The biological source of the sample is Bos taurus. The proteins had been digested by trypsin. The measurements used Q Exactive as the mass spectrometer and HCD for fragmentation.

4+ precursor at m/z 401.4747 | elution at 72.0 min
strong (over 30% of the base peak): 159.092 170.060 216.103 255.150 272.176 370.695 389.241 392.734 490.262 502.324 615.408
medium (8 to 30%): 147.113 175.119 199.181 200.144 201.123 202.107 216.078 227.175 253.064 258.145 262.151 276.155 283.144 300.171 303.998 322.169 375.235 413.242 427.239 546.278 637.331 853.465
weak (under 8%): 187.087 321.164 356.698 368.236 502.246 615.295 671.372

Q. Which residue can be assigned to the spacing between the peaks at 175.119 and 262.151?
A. Difference 87.032, in line with serine (S) (residue mass 87.032).

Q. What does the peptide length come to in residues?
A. Peptide length = 14 residues.

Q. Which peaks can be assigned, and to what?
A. 175.119 y1 +R; 262.151 y2 +S; 375.235 y3 +L; 490.262 y4 +D; 637.331 y5 +F; 201.123 b2 +VT; 546.278 b5 +HHA; 322.169 b6²⁺ +P; 370.695 b7²⁺ +P; 853.465 b8 +L; 427.239 b8²⁺; 671.372 b12²⁺

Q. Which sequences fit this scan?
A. VTHHAPPLLFDLSR
Confidence: very high

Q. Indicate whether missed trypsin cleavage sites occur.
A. None were missed.